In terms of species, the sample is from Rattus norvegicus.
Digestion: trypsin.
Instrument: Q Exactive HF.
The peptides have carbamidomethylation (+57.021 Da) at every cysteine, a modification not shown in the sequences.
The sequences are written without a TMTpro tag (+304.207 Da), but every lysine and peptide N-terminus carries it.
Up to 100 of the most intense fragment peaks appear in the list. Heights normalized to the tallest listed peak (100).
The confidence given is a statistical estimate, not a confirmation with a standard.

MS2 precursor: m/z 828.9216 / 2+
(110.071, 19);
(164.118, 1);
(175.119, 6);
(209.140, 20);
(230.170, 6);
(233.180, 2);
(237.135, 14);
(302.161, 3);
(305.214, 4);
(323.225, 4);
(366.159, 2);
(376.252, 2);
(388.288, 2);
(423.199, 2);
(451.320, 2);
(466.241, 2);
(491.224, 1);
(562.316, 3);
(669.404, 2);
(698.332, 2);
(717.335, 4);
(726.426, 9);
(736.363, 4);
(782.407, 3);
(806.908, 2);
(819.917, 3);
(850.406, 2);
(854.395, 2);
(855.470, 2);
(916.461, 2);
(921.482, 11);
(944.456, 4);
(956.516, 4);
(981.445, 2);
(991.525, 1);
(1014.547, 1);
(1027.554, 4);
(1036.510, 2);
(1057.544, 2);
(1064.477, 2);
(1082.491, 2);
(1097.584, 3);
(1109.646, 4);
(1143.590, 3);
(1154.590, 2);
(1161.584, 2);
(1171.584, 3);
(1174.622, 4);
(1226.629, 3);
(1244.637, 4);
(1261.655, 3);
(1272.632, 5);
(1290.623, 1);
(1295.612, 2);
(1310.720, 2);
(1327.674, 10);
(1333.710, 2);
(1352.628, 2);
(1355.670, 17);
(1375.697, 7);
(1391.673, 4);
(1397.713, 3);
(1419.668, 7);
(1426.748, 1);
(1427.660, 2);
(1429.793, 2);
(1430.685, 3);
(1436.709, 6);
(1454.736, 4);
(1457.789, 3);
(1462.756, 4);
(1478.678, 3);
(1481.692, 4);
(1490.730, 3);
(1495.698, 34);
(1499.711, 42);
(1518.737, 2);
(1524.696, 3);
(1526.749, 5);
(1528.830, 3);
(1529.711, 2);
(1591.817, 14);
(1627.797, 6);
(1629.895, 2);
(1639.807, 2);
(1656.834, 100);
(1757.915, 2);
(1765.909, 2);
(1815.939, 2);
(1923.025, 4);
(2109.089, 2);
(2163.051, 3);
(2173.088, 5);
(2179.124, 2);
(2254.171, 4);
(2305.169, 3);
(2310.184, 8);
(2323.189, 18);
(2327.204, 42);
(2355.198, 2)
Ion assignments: 175.119 y1 | 921.482 y8 | 1036.510 y9 | 1295.612 y11 | 736.363 b4 | 850.406 b5 | 981.445 b6 | 1082.491 b7 | 1064.477 b7-H2O | 819.917 p-H2O^2+ | 1656.834 p | 305.214 tag ion
Proposed peptide: GCVDNMTLTVSR
Est. probability: 0.90
Molecular formula: C61[13C]7H118N18[15N]2O23S2 | Bond coverage: 7 of 11 | Species: Rattus norvegicus | Neutral mass: 1655.829 Da